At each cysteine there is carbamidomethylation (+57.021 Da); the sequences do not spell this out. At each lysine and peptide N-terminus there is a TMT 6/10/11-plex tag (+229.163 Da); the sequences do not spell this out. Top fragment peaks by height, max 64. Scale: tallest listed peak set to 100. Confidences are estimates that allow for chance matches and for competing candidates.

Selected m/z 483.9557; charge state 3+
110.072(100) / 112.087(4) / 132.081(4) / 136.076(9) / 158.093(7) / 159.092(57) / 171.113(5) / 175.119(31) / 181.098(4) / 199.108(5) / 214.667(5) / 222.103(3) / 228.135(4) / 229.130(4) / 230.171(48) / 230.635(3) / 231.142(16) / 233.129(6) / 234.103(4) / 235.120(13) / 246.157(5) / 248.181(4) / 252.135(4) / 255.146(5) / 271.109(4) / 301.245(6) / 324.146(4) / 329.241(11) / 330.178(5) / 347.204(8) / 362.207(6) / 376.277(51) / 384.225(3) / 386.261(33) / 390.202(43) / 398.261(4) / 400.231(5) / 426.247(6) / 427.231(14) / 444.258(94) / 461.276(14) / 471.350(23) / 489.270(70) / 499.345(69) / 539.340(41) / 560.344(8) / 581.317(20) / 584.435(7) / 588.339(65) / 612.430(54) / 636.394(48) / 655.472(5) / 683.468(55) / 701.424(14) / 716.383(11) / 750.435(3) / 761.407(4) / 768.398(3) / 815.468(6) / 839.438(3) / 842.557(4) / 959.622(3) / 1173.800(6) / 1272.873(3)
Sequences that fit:
1. VGIIAWHPTAR, probability 0.99
Intensity explained: 59%
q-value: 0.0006
Organism: Homo sapiens
Observed mass: 1448.845 Da
Explained peaks: 110.072 = imm(H); 444.258 = y_4; 499.345 = b_3; 159.092 = imm(W); 683.468 = b_5; 612.430 = b_4; 230.171 = tag ion; 386.261 = b_2; 175.119 = y_1; 471.350 = a_3; 581.317 = y_5; 427.231 = y_4-17; 235.120 = int(HP); 329.241 = b_1; 347.204 = y_3; 158.093 = y_1-17; 584.435 = a_4; 301.245 = a_1; 426.247 = y_4-18; 246.157 = y_2; 199.108 = int(PT); 655.472 = a_5; 330.178 = y_3-17; 171.113 = int(GI); 229.130 = y_2-17; 181.098 = int(PT-18); 324.146 = int(WH); 112.087 = imm(R-17)

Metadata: Biological source: Homo sapiens. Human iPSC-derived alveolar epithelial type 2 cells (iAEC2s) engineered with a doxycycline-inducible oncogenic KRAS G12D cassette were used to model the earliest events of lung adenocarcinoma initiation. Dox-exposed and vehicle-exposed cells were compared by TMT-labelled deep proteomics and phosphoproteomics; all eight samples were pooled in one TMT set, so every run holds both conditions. Sample conditions: strain: iPSC line with NKX2-1 GFP and SFTPC tdTomato reporters; material: iPSC-derived alveolar epithelial type 2 cells; genotype: doxycycline-inducible KRAS G12D in AAVS1; extract: whole proteome; tmt mix: doxycycline vs vehicle. The sample was digested using trypsin. Acquisition instrument: Q Exactive HF-X. Multiply charged fragments may be listed at their singly charged m/z, since the data were charge-deconvoluted.